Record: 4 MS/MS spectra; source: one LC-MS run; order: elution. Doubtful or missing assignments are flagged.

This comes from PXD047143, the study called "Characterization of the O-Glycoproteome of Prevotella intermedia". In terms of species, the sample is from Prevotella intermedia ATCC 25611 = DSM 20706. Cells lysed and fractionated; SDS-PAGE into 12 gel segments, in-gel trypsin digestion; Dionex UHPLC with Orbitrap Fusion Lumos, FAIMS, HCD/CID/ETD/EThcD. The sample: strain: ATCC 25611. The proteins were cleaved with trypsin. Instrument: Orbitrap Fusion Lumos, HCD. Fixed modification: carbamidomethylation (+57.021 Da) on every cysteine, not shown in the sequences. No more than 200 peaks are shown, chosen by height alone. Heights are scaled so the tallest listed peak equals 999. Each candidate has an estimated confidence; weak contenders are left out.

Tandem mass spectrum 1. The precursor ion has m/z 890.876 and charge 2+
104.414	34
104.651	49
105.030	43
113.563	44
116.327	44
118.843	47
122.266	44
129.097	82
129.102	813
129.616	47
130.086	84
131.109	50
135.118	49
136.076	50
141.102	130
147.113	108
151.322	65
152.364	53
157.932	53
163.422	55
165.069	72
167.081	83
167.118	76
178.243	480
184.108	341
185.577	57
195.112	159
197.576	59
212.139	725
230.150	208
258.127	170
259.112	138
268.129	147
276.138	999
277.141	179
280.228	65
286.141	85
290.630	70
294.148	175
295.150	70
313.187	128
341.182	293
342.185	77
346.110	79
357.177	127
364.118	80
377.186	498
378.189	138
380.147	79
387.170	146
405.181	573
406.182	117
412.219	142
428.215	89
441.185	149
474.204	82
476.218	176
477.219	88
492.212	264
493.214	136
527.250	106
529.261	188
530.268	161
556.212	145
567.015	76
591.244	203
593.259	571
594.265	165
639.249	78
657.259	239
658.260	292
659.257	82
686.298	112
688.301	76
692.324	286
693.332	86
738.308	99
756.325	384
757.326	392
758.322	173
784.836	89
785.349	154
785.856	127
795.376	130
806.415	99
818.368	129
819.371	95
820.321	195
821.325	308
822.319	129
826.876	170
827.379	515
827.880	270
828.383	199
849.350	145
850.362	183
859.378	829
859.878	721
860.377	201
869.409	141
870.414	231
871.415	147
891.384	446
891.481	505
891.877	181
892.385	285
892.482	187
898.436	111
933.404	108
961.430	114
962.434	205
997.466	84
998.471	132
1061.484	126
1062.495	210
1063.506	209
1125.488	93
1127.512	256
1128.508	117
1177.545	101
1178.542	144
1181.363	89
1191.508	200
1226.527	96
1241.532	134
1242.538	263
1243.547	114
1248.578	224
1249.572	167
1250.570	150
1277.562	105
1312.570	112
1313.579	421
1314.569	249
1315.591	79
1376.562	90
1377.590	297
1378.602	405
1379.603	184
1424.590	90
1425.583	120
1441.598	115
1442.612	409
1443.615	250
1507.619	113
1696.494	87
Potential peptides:
#1 M(ox)KEADEQLYTDM(diox)MK | 45%
#2 M(ox)KEADEQLYTDMM(diox)K | 45%
The doubt is over which residue is modified.
Annotated peaks for the leading candidate: 276.138 [b2], 129.102 [y1-H2O], 212.139 [b2-CH4SO], 405.181 [b3], 377.186 [a3], 341.182 [b3-CH4SO], 657.259 [y5], 591.244 [b5], 820.321 [y6], 277.141 [b2 M+1], 476.218 [b4], 258.127 [b2-H2O], 441.185 [y3], 387.170 [b3-H2O], 556.212 [y4], 412.219 [b4-CH4SO], 259.112 [b2-NH3], 378.189 [a3 M+1], 406.182 [b3 M+1], 961.430 [b8], 933.404 [y7], 147.113 [y1], 527.250 [b5-CH4SO], 1376.562 [y11], 477.219 [b4 M+1], 130.086 [y1-NH3], 380.147 [int(YTD)], 639.249 [y5-H2O], 342.185 [b3-CH4SO M+1], 136.076 [imm(Y)]

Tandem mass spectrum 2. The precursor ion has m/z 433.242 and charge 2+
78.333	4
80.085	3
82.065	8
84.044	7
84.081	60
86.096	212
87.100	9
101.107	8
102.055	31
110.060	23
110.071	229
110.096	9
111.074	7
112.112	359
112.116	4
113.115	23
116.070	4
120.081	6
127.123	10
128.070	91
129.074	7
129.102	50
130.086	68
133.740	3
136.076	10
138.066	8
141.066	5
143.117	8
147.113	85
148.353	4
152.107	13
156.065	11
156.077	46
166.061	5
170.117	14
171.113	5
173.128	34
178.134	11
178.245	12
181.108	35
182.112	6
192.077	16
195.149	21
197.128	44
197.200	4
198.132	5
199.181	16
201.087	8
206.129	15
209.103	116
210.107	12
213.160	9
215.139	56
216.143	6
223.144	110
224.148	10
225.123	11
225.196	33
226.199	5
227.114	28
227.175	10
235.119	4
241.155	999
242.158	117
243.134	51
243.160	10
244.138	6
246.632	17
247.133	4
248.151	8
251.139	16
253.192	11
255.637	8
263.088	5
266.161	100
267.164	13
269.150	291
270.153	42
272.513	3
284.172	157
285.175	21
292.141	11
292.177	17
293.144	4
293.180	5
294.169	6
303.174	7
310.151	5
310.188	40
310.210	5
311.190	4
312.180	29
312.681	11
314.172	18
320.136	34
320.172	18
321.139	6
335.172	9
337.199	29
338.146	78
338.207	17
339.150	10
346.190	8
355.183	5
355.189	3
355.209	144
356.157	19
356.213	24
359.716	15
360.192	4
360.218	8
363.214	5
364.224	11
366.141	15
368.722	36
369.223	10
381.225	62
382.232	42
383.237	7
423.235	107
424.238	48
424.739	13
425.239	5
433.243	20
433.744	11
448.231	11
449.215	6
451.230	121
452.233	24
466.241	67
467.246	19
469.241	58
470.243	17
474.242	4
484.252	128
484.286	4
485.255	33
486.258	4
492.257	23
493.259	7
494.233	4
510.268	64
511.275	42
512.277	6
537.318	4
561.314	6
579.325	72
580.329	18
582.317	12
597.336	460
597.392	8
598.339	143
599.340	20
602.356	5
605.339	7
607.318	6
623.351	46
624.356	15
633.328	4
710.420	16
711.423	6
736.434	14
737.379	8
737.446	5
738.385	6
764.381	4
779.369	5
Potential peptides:
#1 (+26)-ILEEAHK | 90%
Monoisotopic mass: 864.4705 Da | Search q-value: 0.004
Annotated peaks: 112.112 [a1], 110.071 [imm(H)], 86.096 [imm(L/I)], 284.172 [y2], 355.209 [y3], 484.252 [y4], 266.161 [y2-H2O], 147.113 [y1], 338.146 [int(EAH)], 130.086 [y1-NH3], 466.241 [y4-H2O], 84.081 [imm(K-NH3)], 129.102 [y1-H2O], 320.136 [int(EAH-H2O)], 485.255 [y4 M+1], 225.196 [a2], 102.055 [imm(E)], 337.199 [y3-H2O], 356.213 [y3 M+1], 113.115 [a1 M+1], 285.175 [y2 M+1], 433.243 [parent²⁺], 467.246 [y4-H2O M+1], 267.164 [y2-H2O M+1], 582.317 [b5], 253.192 [b2], 364.224 [b3-H2O], 433.744 [parent²⁺ M+1], 339.150 [int(EAH) M+1], 87.100 [imm(L/I) M+1], 101.107 [imm(K)], 84.044 [imm(E-H2O)], 111.074 [imm(H) M+1], 321.139 [int(EAH-H2O) M+1], 355.183 [y6-NH3²⁺], 226.199 [a2 M+1], 360.192 [b6²⁺], 486.258 [y4 M+2]

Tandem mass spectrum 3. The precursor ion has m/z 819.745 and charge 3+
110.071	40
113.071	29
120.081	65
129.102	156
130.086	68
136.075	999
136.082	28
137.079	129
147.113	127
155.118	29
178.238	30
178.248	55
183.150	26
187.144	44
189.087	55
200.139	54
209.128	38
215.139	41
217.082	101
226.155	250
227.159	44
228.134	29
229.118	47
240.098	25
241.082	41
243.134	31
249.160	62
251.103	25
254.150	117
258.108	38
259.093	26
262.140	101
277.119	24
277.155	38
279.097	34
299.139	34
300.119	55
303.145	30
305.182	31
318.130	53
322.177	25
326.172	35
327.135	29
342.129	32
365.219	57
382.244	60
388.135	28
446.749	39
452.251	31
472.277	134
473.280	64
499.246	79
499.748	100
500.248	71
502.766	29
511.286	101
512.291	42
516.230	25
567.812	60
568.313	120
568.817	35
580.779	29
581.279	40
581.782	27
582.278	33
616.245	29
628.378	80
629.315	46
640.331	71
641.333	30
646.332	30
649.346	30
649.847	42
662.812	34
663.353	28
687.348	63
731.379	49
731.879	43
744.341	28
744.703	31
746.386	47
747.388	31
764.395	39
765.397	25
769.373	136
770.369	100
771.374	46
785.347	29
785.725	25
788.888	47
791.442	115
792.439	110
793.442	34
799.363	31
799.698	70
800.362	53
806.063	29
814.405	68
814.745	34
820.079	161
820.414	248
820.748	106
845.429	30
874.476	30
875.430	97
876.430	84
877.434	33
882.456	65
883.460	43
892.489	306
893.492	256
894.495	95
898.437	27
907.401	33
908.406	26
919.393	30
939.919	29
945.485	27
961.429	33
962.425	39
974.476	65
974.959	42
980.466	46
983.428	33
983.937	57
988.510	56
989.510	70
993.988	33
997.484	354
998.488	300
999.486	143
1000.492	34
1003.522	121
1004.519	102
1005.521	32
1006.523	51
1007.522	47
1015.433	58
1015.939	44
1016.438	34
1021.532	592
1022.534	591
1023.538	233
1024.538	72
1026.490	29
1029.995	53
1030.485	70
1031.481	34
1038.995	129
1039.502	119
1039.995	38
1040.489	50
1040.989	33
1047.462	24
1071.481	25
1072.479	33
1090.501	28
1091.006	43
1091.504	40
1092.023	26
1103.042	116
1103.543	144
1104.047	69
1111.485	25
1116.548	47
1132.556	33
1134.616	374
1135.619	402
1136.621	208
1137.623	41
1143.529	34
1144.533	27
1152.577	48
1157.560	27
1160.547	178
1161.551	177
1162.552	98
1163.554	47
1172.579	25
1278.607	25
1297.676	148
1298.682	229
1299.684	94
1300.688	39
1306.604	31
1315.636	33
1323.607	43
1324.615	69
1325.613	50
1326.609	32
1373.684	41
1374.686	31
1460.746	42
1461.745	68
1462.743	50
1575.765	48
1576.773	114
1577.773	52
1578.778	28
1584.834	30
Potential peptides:
#1 (+26)-NLKEEEIDYYIETYRPLDK | 80%
#2 something unlisted | 20%
Annotated peaks: 136.075 [imm(Y)], 1021.532 [y8], 1022.534 [y8 M+1], 1135.619 [y9 M+1], 1134.616 [y9], 997.484 [b8], 892.489 [y7], 998.488 [b8 M+1], 893.492 [y7 M+1], 226.155 [a2], 1023.538 [y8 M+2], 1298.682 [y10 M+1], 1136.621 [y9 M+2], 1160.547 [b9], 1161.551 [b9 M+1], 129.102 [y1-H2O], 1297.676 [y10], 999.486 [b8 M+2], 769.373 [b6], 472.277 [y4], 137.079 [imm(Y) M+1], 147.113 [y1], 1003.522 [y8-H2O], 254.150 [b2], 791.442 [y6], 792.439 [y6 M+1], 1004.519 [y8-H2O M+1], 511.286 [b4], 262.140 [y2], 1162.552 [b9 M+2], 894.495 [y7 M+2], 1299.684 [y10 M+2], 628.378 [y5], 499.246 [b8²⁺], 1024.538 [y8 M+3], 640.331 [b5], 1324.615 [b10 M+1], 130.086 [y1-NH3], 1461.745 [y11 M+1], 882.456 [b7], 473.280 [y4 M+1], 249.160 [int(YI-CO)], 567.812 [y9²⁺], 382.244 [b3], 365.219 [b3-NH3], 1325.613 [b10 M+2], 1462.743 [y11 M+2], 1575.765 [y12], 1163.554 [b9 M+3], 229.118 [int(ID)], 980.466 [b8-NH3], 227.159 [a2 M+1], 1323.607 [b10], 883.460 [b7 M+1], 1460.746 [y11], 512.291 [b4 M+1], 649.847 [y10²⁺ M+1], 1137.623 [y9 M+3], 215.139 [int(EI-CO)], 241.082 [int(EE-H2O)], 581.279 [b9²⁺ M+1], 1300.688 [y10 M+3], 446.749 [y7²⁺], 277.155 [int(YI)], 326.172 [int(PLD)], 793.442 [y6 M+2], 299.139 [int(YY-CO)], 279.097 [int(DY)], 1143.529 [b9-NH3], 1000.492 [b8 M+3], 1132.556 [a9], 582.278 [b9²⁺ M+3], 1326.609 [b10 M+3], 1005.521 [y8-H2O M+2], 243.134 [int(EI)], 649.346 [y10²⁺], 641.333 [b5 M+1], 874.476 [y7-H2O], 113.071 [a1], 327.135 [int(YY)], 580.779 [b9²⁺], 388.135 [int(EEE)], 581.782 [b9²⁺ M+2], 1144.533 [b9-NH3 M+1], 259.093 [int(EE)], 516.230 [int(KEEE)], 251.103 [int(DY-CO)]

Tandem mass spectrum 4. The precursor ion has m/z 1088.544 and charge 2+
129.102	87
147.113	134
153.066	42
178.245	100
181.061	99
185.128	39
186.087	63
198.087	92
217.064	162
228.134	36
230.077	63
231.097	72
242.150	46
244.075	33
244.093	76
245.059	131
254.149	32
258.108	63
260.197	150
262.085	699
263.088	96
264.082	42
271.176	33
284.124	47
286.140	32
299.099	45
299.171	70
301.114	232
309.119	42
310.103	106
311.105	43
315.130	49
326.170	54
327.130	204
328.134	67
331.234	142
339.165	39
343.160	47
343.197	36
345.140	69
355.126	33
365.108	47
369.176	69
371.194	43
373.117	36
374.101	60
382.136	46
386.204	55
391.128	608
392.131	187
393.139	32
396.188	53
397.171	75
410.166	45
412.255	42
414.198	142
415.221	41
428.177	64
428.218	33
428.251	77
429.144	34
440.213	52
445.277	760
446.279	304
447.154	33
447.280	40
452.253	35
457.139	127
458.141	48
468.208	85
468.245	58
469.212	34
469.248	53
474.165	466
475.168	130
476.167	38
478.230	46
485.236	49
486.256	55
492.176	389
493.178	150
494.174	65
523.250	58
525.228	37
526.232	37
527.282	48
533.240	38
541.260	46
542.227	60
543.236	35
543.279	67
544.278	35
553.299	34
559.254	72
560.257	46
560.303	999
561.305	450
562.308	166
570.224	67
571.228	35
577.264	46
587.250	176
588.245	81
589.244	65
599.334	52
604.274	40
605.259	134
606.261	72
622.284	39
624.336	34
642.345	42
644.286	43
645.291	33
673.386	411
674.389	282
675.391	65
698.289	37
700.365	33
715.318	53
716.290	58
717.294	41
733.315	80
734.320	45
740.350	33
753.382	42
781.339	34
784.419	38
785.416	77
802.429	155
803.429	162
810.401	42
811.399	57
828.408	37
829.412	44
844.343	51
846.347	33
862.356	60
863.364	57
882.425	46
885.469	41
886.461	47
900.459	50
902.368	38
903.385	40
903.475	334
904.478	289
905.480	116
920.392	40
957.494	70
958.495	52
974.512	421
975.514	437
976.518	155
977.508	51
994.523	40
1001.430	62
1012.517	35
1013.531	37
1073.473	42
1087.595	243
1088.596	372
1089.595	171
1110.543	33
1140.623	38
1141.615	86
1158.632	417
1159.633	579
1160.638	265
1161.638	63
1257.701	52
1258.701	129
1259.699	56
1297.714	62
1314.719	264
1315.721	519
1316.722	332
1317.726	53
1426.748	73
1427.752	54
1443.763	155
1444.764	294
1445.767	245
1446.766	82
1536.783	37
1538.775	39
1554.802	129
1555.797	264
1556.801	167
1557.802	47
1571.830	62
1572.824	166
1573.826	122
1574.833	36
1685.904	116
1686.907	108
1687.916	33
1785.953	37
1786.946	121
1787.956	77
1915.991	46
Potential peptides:
#1 M(ox)NETLQEGVALATEIN(deam)NALK | 98%
Monoisotopic mass: 2175.0729 Da | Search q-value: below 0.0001 | Organism: Prevotella intermedia
Annotated peaks: 560.303 [y5], 445.277 [y4], 262.085 [b2], 391.128 [b3], 1159.633 [y11 M+1], 474.165 [b4-H2O], 561.305 [y5 M+1], 975.514 [y9 M+1], 974.512 [y9], 1158.632 [y11], 673.386 [y6], 492.176 [b4], 903.475 [y8], 446.279 [y4 M+1], 904.478 [y8 M+1], 674.389 [y6 M+1], 1160.638 [y11 M+2], 1314.719 [y13], 301.114 [int(N(deam)NA)], 327.130 [b3-CH4SO], 392.131 [b3 M+1], 587.250 [b5-H2O], 562.308 [y5 M+2], 1443.763 [y14], 976.518 [y9 M+2], 802.429 [y7], 260.197 [y2], 493.178 [b4 M+1], 414.198 [int(QEGV)], 331.234 [y3], 605.259 [b5], 147.113 [y1], 245.059 [b2-NH3], 475.168 [b4-H2O M+1], 1554.802 [y15-NH3], 905.480 [y8 M+2], 263.088 [b2 M+1], 198.087 [b2-CH4SO], 129.102 [y1-H2O], 1141.615 [y11-NH3], 733.315 [b6], 428.251 [y4-NH3], 244.093 [int(NE)], 1426.748 [y14-NH3], 606.261 [b5 M+1], 231.097 [int(ET)], 299.171 [int(NAL)], 957.494 [y9-NH3], 345.140 [int(NET)], 328.134 [b3-CH4SO M+1], 543.279 [y5-NH3], 675.391 [y6 M+2], 428.177 [b4-CH4SO], 186.087 [int(NA)], 258.108 [int(QE)], 1161.638 [y11 M+3], 230.077 [int(N(deam)N)], 1001.430 [b9-NH3], 1571.830 [y15], 374.101 [b3-NH3], 862.356 [b7], 716.290 [b6-NH3], 863.364 [b7 M+1], 1427.752 [y14-NH3 M+1], 1257.701 [y12], 958.495 [y9-NH3 M+1], 844.343 [b7-H2O], 315.130 [int(QEG)], 343.160 [int(IN(deam)N)], 541.260 [b5-CH4SO], 577.264 [a5], 242.150 [int(LQ)], 734.320 [b6 M+1], 371.194 [int(LQE)], 415.221 [int(LATE)], 717.294 [b6-NH3 M+1], 885.469 [y8-H2O], 447.280 [y4 M+2], 185.128 [int(AL)], 1140.623 [y11-H2O], 476.167 [b4-H2O M+2], 784.419 [y7-H2O], 1785.953 [y17], 373.117 [b3-H2O], 343.197 [int(TLQ)], 228.134 [int(GVA)], 544.278 [y5-NH3 M+1], 244.075 [b2-H2O], 286.140 [int(EGV)]